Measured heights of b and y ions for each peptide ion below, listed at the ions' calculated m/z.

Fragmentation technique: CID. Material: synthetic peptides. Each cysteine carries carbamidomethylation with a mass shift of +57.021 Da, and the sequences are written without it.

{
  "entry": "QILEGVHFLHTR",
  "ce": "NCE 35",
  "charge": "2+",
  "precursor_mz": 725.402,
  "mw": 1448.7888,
  "data": [[242.150,5,"b2"],[276.167,12,"y2"],[355.234,15,"b3"],[389.216,1,"b7++"],[405.722,6,"y6++"],[413.226,32,"y3"],[455.256,3,"y7++"],[484.277,33,"b4"],[519.293,2,"b9++"],[526.310,42,"y4"],[541.298,5,"b5"],[548.288,7,"y9++"],[604.830,61,"y10++"],[638.346,4,"b11++"],[640.366,9,"b6"],[661.372,14,"y11++"],[673.378,54,"y5"],[777.425,12,"b7"],[810.437,100,"y6"],[909.505,13,"y7"],[924.494,14,"b8"],[966.527,61,"y8"],[1037.578,12,"b9"],[1095.569,32,"y9"],[1174.637,8,"b10"],[1208.653,30,"y10"],[1275.684,3,"b11"],[1321.738,1,"y11"]]
}

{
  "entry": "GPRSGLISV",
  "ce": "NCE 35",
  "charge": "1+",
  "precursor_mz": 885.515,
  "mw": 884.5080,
  "data": [[311.183,27,"b3"],[318.202,2,"y3"],[398.215,18,"b4"],[431.286,2,"y4"],[455.236,8,"b5"],[488.308,7,"y5"],[568.320,24,"b6"],[575.340,5,"y6"],[681.404,63,"b7"],[731.441,100,"y7"],[768.436,91,"b8"],[828.494,18,"y8"]]
}

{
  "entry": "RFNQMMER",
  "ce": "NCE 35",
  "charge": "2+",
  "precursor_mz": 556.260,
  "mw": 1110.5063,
  "data": [[175.119,29,"y1"],[304.162,7,"y2"],[304.177,7,"b2"],[339.163,2,"b5++"],[404.676,2,"y6++"],[404.683,2,"b6++"],[418.220,15,"b3"],[435.202,6,"y3"],[469.205,3,"b7++"],[478.210,2,"y7++"],[546.278,47,"b4"],[566.242,11,"y4"],[677.319,33,"b5"],[694.301,9,"y5"],[808.344,57,"y6"],[808.359,57,"b6"],[937.402,100,"b7"],[955.412,49,"y7"]]
}

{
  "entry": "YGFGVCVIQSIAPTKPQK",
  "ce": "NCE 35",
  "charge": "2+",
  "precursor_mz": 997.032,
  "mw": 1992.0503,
  "data": [[368.160,1,"b3"],[372.224,37,"y3"],[425.182,2,"b4"],[485.290,2,"y9++"],[500.319,10,"y4"],[524.250,6,"b5"],[549.319,2,"y10++"],[601.367,5,"y5"],[655.396,3,"y12++"],[684.281,6,"b6"],[698.420,100,"y6"],[735.411,17,"y13++"],[769.457,80,"y7"],[783.349,12,"b7"],[784.945,17,"y14++"],[811.424,5,"b15++"],[813.456,21,"y15++"],[859.950,3,"b16++"],[882.541,25,"y8"],[886.990,33,"y16++"],[896.433,17,"b8"],[915.501,16,"y17++"],[923.980,14,"b17++"],[969.573,70,"y9"],[1024.492,13,"b9"],[1097.631,43,"y10"],[1111.524,8,"b10"],[1210.715,55,"y11"],[1224.608,9,"b11"],[1295.645,29,"b12"],[1309.784,22,"y12"],[1392.698,1,"b13"],[1469.814,41,"y13"],[1493.746,5,"b14"],[1568.883,2,"y14"],[1621.841,21,"b15"],[1625.904,1,"y15"],[1718.893,1,"b16"],[1846.952,1,"b17"]]
}

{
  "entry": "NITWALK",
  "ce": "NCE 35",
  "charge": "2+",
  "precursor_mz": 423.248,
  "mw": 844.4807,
  "data": [[147.113,1,"y1"],[228.134,25,"b2"],[260.197,1,"y2"],[329.182,1,"b3"],[331.234,1,"y3"],[366.226,2,"y6++"],[515.261,1,"b4"],[517.313,4,"y4"],[586.298,1,"b5"],[618.361,100,"y5"],[699.382,1,"b6"],[731.445,1,"y6"]]
}